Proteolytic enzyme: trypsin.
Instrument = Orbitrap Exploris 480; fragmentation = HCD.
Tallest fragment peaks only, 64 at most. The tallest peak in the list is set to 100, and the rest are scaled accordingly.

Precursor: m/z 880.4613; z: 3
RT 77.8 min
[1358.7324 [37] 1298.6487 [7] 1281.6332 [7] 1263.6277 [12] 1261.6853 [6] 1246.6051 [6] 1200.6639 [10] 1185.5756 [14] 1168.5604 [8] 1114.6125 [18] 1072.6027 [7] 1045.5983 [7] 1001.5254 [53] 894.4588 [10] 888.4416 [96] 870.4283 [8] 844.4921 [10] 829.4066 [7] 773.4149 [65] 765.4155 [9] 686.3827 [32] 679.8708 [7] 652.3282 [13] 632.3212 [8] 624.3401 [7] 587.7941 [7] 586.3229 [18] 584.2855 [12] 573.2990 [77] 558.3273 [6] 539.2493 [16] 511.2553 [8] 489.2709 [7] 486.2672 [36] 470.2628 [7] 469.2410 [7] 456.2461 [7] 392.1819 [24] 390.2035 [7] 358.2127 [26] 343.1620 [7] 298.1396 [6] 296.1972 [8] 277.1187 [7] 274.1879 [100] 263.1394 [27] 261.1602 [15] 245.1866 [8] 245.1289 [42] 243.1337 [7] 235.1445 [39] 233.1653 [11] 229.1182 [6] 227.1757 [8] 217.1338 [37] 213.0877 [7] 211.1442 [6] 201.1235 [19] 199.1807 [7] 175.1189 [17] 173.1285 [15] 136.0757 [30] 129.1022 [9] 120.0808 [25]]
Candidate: YVEFILENTTAPFLLDSISPDVR (99%)
Modifications: none | Bonds covered: 17 of 22 | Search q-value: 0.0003 | Precursor neutral mass: 2638.362 Da | Residues the ladder does not order: Y1-V2, N8-A11, P20-D21
Fragment matches: 175.1189 = y1+ | 274.1879 = y2+ | 486.2672 = y4+ | 573.2990 = y5+ | 686.3827 = y6+ | 773.4149 = y7+ | 888.4416 = y8+ | 1001.5254 = y9+ | 1114.6125 = y10+ | 1261.6853 = y11+ | 1358.7324 = y12+ | 679.8708 = y12++ | 263.1394 = b2+ | 392.1819 = b3+ | 539.2493 = b4+ | 652.3282 = b5+ | 765.4155 = b6+ | 894.4588 = b7+ | 1281.6332 = b11+ | 469.2410 = y4-NH3+ | 870.4283 = y8-H2O+ | 245.1289 = b2-H2O+ | 1263.6277 = b11-H2O+ | 235.1445 = a2+ | 511.2553 = a4+ | 624.3401 = a5+ | 173.1285 = int(SI-CO) | 199.1807 = int(IL-CO) | 201.1235 = int(SI) | 213.0877 = int(PD) | 227.1757 = int(IL) | 229.1182 = int(VE) | 233.1653 = int(FI-CO) | 243.1337 = int(LE) | 261.1602 = int(FI) | 277.1187 = int(EF) | 358.2127 = int(PFL) | 390.2035 = int(EFI) | 470.2628 = int(ILEN) | 489.2709 = int(VEFI) | 586.3229 = int(PFLLD) | 120.0808 = imm F | 136.0757 = imm Y